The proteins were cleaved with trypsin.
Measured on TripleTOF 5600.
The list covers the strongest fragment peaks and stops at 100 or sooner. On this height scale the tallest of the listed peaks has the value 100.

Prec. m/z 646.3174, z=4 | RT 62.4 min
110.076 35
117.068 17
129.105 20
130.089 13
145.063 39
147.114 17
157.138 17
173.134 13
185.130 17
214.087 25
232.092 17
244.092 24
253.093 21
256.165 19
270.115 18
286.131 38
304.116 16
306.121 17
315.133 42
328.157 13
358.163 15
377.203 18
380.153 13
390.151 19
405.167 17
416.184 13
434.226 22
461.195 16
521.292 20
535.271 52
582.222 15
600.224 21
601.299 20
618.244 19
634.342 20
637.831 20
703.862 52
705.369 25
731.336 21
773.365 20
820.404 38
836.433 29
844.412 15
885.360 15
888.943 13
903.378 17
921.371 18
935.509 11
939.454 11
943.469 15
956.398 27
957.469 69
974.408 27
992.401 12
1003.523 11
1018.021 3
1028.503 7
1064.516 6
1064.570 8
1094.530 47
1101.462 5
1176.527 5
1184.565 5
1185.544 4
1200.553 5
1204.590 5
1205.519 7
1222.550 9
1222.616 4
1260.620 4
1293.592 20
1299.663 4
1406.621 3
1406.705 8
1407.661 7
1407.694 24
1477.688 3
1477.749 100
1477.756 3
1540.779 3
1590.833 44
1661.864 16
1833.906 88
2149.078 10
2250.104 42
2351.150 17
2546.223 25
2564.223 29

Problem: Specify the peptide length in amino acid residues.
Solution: The peptide is 26 residues long.

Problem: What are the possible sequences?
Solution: {"SGSTTDSLGDALALAQHHDAVTGTEK": "highly likely, 90%"}

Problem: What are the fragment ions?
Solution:
| m/z | ion |
|---|---|
| 1477.749 | y14 |
| 1833.906 | y18 |
| 957.469 | y9 |
| 703.862 | y13++ |
| 535.271 | y5 |
| 1094.530 | y10 |
| 1590.833 | y15 |
| 315.133 | b4-H2O |
| 2250.104 | y22 |
| 145.063 | b2 |
| 820.404 | y8 |
| 974.408 | b11-H2O |
| 705.369 | y7 |
| 244.092 | GDA internal |
| 434.226 | y4 |
| 253.093 | HD internal |
| 634.342 | y6 |
| 618.244 | b7-H2O |
| 256.165 | ALA internal |
| 390.151 | HHD internal |
| 377.203 | y3 |
| 921.371 | b10 |
| 232.092 | b3 |
| 117.068 | a2 |
| 147.114 | y1 |
| 185.130 | AL internal |
| 903.378 | b10-H2O |
| 2351.150 | y23 |
| 304.116 | TDS internal |
| 1661.864 | y16 |
| 130.089 | y1-NH3 |
| 416.184 | b5-H2O |
| 888.943 | y17++ |
| 992.401 | b11 |
| 939.454 | y9-H2O |
| 2149.078 | y21 |
| 1406.705 | y13 |
| 1176.527 | b13 |
| 1204.590 | y11-H2O |

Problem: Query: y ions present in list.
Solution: y1, y3, y4, y5, y6, y7, y8, y9, y10, y13, y14, y15, y16, y17, y18, y21, y22 and y23.

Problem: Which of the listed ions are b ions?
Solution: b2, b3, b10, b11 and b13.

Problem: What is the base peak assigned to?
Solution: The ion y14 accounts for m/z 1477.749: the last 14 residues (ALAQHHDAVTGTEK), charge 1+.

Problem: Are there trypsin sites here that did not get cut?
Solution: None were missed.